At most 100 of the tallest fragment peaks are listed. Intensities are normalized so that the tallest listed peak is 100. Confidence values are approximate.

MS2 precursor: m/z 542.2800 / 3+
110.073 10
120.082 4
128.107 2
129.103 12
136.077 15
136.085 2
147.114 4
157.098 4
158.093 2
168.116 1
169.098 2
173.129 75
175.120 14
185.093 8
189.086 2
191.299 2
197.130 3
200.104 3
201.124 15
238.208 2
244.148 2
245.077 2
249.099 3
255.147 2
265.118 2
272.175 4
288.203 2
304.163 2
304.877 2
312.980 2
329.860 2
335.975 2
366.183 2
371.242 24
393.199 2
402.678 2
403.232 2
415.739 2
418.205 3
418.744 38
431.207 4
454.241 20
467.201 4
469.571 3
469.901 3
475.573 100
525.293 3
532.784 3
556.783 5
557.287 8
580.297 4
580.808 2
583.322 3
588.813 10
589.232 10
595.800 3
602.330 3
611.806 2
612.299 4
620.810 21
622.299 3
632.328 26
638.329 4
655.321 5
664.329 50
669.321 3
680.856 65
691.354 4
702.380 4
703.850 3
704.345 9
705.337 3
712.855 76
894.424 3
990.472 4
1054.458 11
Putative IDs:
#1 SLPSQM(ox)EPRPDVPR, firm, 99%
PTMs: oxidation on M6; Taxon: Homo sapiens; Observed mass: 1623.818 Da
Peak annotations: 157.098: internal-PS-CO | 158.093: y1-NH3 | 173.129: a2 | 175.120: y1 | 185.093: internal-PS | 197.130: internal-VP | 201.124: b2 | 255.147: y2-NH3 | 272.175: y2 | 371.242: y3 | 418.744: y7^2+ | 475.573: y12^3+ | 556.783: y9^2+ | 583.322: y5 | 588.813: y10-CH4SO^2+ | 589.232: internal-PSQM(ox)E | 611.806: y10-H2O^2+ | 612.299: y10-NH3^2+ | 620.810: y10^2+ | 632.328: y11-CH4SO^2+ | 655.321: y11-H2O^2+ | 664.329: y11^2+ | 680.856: y12-CH4SO^2+ | 703.850: y12-H2O^2+ | 704.345: y12-NH3^2+ | 712.855: y12^2+

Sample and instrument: The sample was obtained from Homo sapiens. The fragments were produced by HCD.